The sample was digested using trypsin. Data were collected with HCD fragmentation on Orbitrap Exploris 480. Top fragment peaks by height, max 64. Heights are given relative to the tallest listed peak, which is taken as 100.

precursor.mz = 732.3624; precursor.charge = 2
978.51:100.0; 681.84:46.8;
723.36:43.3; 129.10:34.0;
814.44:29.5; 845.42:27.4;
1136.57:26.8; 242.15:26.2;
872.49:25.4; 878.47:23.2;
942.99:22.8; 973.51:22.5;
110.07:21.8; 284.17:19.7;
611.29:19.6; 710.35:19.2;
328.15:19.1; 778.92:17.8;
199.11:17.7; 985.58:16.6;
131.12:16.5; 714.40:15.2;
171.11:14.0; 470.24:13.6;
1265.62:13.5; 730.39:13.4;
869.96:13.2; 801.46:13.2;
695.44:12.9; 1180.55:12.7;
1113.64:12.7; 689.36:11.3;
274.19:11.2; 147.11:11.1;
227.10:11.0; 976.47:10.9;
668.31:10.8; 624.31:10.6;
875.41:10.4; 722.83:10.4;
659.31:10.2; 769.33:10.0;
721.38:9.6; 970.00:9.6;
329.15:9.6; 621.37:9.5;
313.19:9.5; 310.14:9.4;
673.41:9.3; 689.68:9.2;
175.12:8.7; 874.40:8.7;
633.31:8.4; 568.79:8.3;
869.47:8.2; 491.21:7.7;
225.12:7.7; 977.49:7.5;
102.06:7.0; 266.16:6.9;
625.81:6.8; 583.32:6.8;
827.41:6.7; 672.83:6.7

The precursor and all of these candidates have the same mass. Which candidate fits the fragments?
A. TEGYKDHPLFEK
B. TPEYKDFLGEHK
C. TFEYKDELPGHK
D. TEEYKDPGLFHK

(B)

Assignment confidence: 99%
Peak assignments:
m/z 147.11: y1
m/z 284.17: y2
m/z 470.24: y4
m/z 583.32: y5
m/z 730.39: y6
m/z 845.42: y7
m/z 973.51: y8
m/z 1136.57: y9
m/z 568.79: y9 2+
m/z 1265.62: y10
m/z 633.31: y10 2+
m/z 681.84: y11 2+
m/z 199.11: b2
m/z 328.15: b3
m/z 491.21: b4
m/z 1180.55: b10
m/z 659.31: b11 2+
m/z 129.10: y1-H2O
m/z 266.16: y2-H2O
m/z 827.41: y7-H2O
m/z 624.31: y10-H2O 2+
m/z 672.83: y11-H2O 2+
m/z 310.14: b3-H2O
m/z 976.47: b8-H2O
m/z 171.11: a2
m/z 723.36: precursor-H2O 2+
m/z 102.06: imm E
m/z 110.07: imm H
Likely interfering peptide: LQAEQAEADKQIAQAKAEVR, charge 3, m/z 733.06; its peaks: y1 175.12, b2 242.15, y2 274.19, b3 313.19, y7 801.46, y8 872.49, y9 985.58, y10 1113.64